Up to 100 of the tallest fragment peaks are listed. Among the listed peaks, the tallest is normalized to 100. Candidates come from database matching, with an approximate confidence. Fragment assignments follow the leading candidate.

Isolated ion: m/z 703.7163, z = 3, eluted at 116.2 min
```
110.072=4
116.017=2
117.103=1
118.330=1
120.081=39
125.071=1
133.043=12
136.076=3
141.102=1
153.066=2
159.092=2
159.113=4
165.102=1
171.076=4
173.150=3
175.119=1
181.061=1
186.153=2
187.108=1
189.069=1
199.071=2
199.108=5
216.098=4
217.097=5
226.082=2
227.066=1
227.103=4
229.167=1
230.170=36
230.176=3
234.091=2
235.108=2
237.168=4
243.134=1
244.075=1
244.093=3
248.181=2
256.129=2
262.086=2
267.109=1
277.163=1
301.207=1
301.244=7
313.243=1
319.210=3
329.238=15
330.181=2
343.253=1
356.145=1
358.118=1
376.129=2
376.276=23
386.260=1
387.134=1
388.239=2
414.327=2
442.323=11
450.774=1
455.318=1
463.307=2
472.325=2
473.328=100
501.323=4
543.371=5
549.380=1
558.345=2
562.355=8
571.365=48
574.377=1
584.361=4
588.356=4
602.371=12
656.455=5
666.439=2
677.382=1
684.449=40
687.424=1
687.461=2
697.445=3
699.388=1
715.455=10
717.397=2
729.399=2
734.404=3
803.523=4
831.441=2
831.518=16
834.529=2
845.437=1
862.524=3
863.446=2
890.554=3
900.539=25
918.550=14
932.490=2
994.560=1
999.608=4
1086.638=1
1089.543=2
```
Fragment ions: 376.276 = y1, 473.328 = y2, 237.168 = y2++, 588.356 = y3, 717.397 = y4, 831.441 = y5, 932.490 = y6, 329.238 = b1, 442.323 = b2, 571.365 = b3, 684.449 = b4, 831.518 = b5, 918.550 = b6, 455.318 = y2-H2O, 699.388 = y4-H2O, 666.439 = b4-H2O, 900.539 = b6-H2O, 999.608 = b7-H2O, 301.244 = a1, 414.327 = a2, 543.371 = a3, 656.455 = a4, 803.523 = a5, 890.554 = a6, 159.113 = internal SV-CO, 187.108 = internal SV, 216.098 = internal TN, 217.097 = internal FS-H2O, 226.082 = internal NE-H2O, 234.091 = internal C(cam)T-CO, 235.108 = internal FS, 243.134 = internal IE, 244.075 = internal C(cam)T-H2O, 244.093 = internal NE, 262.086 = internal C(cam)T, 358.118 = internal C(cam)TN-H2O, 376.129 = internal C(cam)TN, 120.081 = Imm-F, 133.043 = Imm-C(cam), 230.170 = intact tag
Candidates:
  (tmt)-VIELFSVC(cam)TNEDPK(tmt) (confidence 99%)
Mods: a TMT 6/10/11-plex tag on the N-terminus, carbamidomethylation on C8 and a TMT 6/10/11-plex tag on K14
Elemental formula: C88[13C]8H155N19[15N]2O29S
Theoretical neutral mass: 2108.1229 Da
Error: +2.0 ppm
Share of listed intensity explained: 77%
Cleavages seen: 12 of 13
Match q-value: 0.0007
Source protein: Lymphokine-activated killer T-cell-originated protein kinase (PBK, Q96KB5)
Protein positions: 293-306
Stretches of unproven order: V7-C8

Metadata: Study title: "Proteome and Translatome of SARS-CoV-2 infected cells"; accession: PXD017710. Sample origin: Homo sapiens. Sample details: run type: fraction series; material: cells; fraction: 5. The peptides come from proteins digested with trypsin. MS2 spectra: HCD, acquired on Q Exactive HF.